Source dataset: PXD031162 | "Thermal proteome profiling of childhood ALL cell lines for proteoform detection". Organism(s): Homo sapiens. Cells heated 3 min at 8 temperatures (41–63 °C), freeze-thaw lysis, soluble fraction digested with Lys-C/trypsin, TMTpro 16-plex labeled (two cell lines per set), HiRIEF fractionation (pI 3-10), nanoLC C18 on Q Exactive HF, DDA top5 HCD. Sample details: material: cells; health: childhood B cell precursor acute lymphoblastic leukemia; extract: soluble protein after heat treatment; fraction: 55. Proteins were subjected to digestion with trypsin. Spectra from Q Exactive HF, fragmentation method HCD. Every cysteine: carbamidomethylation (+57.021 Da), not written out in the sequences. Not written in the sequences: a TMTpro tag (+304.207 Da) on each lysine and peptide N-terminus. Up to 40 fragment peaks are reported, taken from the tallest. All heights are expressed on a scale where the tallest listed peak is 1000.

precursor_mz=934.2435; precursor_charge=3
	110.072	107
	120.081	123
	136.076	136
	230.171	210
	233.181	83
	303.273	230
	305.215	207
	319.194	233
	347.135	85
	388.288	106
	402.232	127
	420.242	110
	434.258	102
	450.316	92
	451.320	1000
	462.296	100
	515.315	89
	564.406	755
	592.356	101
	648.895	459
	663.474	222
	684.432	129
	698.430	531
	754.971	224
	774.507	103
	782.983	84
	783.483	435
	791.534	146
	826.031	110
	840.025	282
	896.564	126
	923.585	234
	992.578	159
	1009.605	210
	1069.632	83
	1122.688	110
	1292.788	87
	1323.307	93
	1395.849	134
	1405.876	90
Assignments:
y1+ 451.320
y2+ 564.406
y3+ 663.474
y4+ 791.534
y5+ 1009.605
y6+ 1122.688
y8+ 1292.788
y9+ 1405.876
b1+ 434.258
b3+ 923.585
b3++ 462.296
b5++ 592.356
b6++ 648.895
b7+ 1395.849
b7++ 698.430
b8++ 754.971
b9++ 783.483
b10++ 840.025
b11++ 896.564
b13++ 1069.632
y4-NH3+ 774.507
y5-NH3+ 992.578
int. W[Dioxidation]Q 347.135
Y immonium 136.076
tag ion 305.215
Best hit: EGKPYLVLGLLW[Dioxidation]QVIK [90%]
Modifications: dioxidation on W12; Molecular formula: C115[13C]21H221N23[15N]6O32; Mass error: +0.1 ppm; Source protein: Plastin-2 (LCP1, P13796); Residues: 218-233; Protein's organism: Homo sapiens; Order not fixed by the main ion series: G2-K3, P4-Y5